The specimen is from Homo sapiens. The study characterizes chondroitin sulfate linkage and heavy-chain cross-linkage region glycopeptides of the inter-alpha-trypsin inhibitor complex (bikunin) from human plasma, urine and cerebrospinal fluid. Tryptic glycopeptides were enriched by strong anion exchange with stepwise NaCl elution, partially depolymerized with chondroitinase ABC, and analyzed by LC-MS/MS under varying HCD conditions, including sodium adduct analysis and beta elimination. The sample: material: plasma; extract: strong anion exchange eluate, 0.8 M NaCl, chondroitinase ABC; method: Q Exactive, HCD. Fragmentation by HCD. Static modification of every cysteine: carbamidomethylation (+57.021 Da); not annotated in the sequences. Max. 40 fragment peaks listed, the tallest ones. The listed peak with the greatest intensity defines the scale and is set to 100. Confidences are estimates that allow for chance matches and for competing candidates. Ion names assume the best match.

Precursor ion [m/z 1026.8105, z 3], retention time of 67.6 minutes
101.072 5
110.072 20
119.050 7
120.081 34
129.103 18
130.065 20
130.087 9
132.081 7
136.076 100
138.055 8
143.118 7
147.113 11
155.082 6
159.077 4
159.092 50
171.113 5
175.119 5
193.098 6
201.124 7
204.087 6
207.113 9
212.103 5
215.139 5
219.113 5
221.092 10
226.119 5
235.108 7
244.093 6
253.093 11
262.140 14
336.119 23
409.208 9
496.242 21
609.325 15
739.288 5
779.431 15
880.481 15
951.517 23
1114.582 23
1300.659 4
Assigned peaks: 147.11 y1 +K, 262.14 y2 +D, 409.21 y3 +F, 496.24 y4 +S, 609.33 y5 +L, 779.43 y7 +GI, 880.48 y8 +T, 951.52 y9 +A, 1114.58 y10 +Y, 1300.66 y11 +W, 221.09 b2 +YG, 336.12 b3 +D, 129.10 y1-H2O, 130.09 y1-NH3, 193.10 a2, 143.12 internal AV-CO, 159.08 internal SA, 171.11 internal AV, 201.12 internal LS, 207.11 internal YA-CO, 219.11 internal AF, 235.11 internal YA, 244.09 internal GDA, 253.09 internal HD, 110.07 Imm-H, 120.08 Imm-F, 136.08 Imm-Y, 159.09 Imm-W
Proposed peptide: YGDAGSAFAVHDLEEDTWYATGILSFDK
Match probability: 0.90
Runners-up: none close
Modifications: none
Chemical formula: C140H196N32O47
Bonds covered: 12 of 27
Organism: Homo sapiens